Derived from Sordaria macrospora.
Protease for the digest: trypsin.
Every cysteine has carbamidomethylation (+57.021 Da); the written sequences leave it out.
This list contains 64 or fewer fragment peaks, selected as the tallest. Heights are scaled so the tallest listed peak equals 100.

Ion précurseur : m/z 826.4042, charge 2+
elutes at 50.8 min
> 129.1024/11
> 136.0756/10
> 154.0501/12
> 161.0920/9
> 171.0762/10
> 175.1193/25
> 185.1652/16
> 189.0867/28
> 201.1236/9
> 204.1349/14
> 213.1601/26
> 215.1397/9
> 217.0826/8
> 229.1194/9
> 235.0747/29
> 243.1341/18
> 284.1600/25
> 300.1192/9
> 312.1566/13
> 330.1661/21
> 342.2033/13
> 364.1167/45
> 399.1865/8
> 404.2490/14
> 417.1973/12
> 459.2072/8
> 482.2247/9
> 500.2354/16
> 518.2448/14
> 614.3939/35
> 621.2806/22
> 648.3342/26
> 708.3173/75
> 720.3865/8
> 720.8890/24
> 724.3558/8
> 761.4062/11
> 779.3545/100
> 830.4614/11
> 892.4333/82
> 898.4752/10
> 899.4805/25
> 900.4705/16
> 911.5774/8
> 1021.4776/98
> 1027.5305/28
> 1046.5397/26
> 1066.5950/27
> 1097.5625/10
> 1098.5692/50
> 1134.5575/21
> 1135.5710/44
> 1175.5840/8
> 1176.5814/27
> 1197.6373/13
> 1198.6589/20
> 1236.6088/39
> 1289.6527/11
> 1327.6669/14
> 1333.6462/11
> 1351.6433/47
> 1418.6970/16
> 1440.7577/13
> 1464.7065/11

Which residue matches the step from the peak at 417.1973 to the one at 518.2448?
Gap 101.0475: threonine (T), residue mass 101.0477.

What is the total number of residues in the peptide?
15 residues long.

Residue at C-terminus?
Residue: arginine (R).

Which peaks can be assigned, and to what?
ion	m/z
y1 +R	175.1193
y5	621.2806
y6 +S	708.3173
y7 +A	779.3545
y8 +L	892.4333
y9 +E	1021.4776
y10 +L	1134.5575
b2 +ST	189.0867
b4 +ID	417.1973
b5 +T	518.2448
b2-H2O	171.0762
b3-H2O	284.1600
b4-H2O	399.1865
b5-H2O	500.2354
a2	161.0920
int(TID-H2O)	312.1566
int(TID)	330.1661
int(DTLE)	459.2072

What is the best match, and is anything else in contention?
STIDTLELASSETER
Confidence in the match: firm
Probable second peptide in the scan: SM(ox)ELESESEPISLGK (2+, m/z 826.39): y2 204.1349, b2 235.0747, b3 364.1167, y4 404.2490, y8 830.4614, y10 1046.5397, y11 1175.5840